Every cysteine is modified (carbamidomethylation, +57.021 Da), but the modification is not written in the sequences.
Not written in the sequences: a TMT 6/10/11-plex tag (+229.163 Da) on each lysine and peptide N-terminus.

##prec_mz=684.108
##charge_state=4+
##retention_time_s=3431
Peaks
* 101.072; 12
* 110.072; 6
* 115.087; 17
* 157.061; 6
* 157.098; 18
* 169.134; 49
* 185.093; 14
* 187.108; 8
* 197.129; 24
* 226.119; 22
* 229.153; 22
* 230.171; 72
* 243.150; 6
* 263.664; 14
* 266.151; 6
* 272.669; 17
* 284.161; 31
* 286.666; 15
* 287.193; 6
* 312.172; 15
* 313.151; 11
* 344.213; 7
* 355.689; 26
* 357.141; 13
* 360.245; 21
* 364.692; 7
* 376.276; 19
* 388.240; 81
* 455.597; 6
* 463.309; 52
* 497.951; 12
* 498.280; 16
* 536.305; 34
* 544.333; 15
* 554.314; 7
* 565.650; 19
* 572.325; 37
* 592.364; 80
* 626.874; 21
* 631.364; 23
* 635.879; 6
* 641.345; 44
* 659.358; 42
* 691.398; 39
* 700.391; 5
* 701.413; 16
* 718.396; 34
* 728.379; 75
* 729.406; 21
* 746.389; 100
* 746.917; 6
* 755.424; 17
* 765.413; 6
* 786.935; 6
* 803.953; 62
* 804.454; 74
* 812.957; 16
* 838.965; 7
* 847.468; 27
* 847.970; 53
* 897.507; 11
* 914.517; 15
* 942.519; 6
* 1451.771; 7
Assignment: GTPSSSPVSPQES(+79.97)PKHESK (highly likely); or GTPSSSPVS(+79.97)PQESPKHESK (less likely)
The fragments leave the site open.
Modified residues: phosphorylation on S13
Elemental formula: C106[13C]12H193N27[15N]3O41P
Bond coverage: 10 of 18
Protein: Sorbin and SH3 domain-containing protein 1 (Sorbs1, Q62417)
Protein's organism: Mus musculus
Precursor neutral mass: 2732.403 Da
Residues whose order the peaks leave open: P3-S4, P7-V8, S9-S13, P14-K15, H16-E17
Fragment matches (top candidate): 746.39 b6 | 388.24 b2 | 592.36 y6++ | 728.38 b6-H2O | 804.45 y10-H3PO4++ iso1 | 230.17 cleaved tag | 803.95 y10-H3PO4++ | 847.97 y11-H3PO4++ iso1 | 463.31 y2 | 169.13 internal-PV-CO | 641.35 b5-H2O | 659.36 b5 | 691.40 y8-H3PO4++ | 572.33 b4 | 718.40 a6 | 284.16 internal-SPV | 847.47 y11-H3PO4++ | 197.13 internal-PV | 631.36 a5 | 226.12 internal-PQ | 360.25 a2 | 626.87 y7-H3PO4++ | 729.41 y4 | 376.28 y1 | 157.10 internal-PS-CO | 755.42 y9-H3PO4++ | 544.33 a4 | 914.52 a8 | 185.09 internal-PS | 101.07 Imm-Q | 313.15 internal-SPQ | 187.11 internal-VS | 554.31 b4-H2O | 266.15 internal-SPV-H2O | 110.07 Imm-H | 287.19 b1 | 942.52 b8

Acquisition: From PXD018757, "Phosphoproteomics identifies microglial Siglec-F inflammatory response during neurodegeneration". Species: Mus musculus. Experimental condition: method: TMT labelled, phosphopeptide enrichment, LC-MS/MS. The peptides result from digestion with trypsin. The spectra were recorded with HCD fragmentation.